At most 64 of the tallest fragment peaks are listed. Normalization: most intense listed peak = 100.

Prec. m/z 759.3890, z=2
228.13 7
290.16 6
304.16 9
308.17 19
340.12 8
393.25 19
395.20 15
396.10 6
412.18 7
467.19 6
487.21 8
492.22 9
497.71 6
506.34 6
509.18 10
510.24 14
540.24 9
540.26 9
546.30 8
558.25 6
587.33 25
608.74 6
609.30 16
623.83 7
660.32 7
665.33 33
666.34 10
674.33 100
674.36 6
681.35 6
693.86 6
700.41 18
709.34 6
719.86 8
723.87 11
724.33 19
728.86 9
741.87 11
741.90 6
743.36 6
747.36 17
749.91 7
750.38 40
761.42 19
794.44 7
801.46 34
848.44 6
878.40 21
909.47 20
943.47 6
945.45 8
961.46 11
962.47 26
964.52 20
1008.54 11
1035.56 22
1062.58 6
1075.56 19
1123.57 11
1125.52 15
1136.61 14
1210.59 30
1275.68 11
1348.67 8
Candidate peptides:
1. AVHSDVDSNSLFVK 0.99
Modifications: none
Error: +7.4 ppm
Share of listed intensity explained: 47%
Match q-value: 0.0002
Observed mass: 1516.763 Da
Order not shown by the fragments: S8-S10, F12-K14
Peak identities: b3-H2O (290.16), b3 (308.17), int(HSD) (340.12), y3 (393.25), b4 (395.20), b5-H2O (492.22), b10-H2O^2 (497.71), y4 (506.34), b5 (510.24), b6 (609.30), y12-H2O^2 (665.33), y12^2 (674.33), y13^2 (723.87), b7 (724.33), parent-H2O^2 (750.38), y7 (794.44), y8 (909.47), y9 (1008.54), y10 (1123.57), b11 (1125.52), y11 (1210.59)

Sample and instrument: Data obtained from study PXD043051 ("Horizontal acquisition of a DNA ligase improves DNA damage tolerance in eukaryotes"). The sample comes from Adineta vaga. Recorded for this sample: material: whole animal soluble protein extract. Proteins were digested with trypsin. Data acquired on timsTOF Pro.